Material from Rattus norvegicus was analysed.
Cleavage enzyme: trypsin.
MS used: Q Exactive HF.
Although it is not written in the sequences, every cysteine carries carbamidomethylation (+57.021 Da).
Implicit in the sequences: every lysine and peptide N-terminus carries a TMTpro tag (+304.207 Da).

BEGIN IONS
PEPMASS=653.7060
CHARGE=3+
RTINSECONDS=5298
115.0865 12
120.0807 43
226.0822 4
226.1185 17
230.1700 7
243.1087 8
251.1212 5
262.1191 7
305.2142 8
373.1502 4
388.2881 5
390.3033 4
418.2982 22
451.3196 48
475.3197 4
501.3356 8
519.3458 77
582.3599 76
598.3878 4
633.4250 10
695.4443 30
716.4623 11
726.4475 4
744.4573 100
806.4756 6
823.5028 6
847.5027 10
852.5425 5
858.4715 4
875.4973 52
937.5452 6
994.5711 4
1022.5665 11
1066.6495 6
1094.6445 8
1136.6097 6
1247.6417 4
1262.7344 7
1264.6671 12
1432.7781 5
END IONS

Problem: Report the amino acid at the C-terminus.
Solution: Lysine [K].

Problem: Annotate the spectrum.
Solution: 451.3196 [y(1)] | 582.3599 [y(2)] | 695.4443 [y(3)] | 823.5028 [y(4)] | 937.5452 [y(5)] | 418.2982 [b(1)] | 519.3458 [b(2)] | 744.4573 [b(4)] | 875.4973 [b(5)] | 1022.5665 [b(6)] | 1136.6097 [b(7)] | 1264.6671 [b(8)] | 806.4756 [y(4)-NH3] | 501.3356 [b(2)-H2O] | 598.3878 [b(3)-H2O] | 726.4475 [b(4)-H2O] | 858.4715 [b(5)-NH3] | 1247.6417 [b(8)-NH3] | 390.3033 [a(1)] | 716.4623 [a(4)] | 847.5027 [a(5)] | 994.5711 [a(6)] | 226.1185 [internal-PQ] | 243.1087 [internal-NQ] | 262.1191 [internal-FN] | 120.0807 [imm(F)] | 305.2142 [cleaved tag]

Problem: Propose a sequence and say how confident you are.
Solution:
1. LTPQMFNQLMK	0.99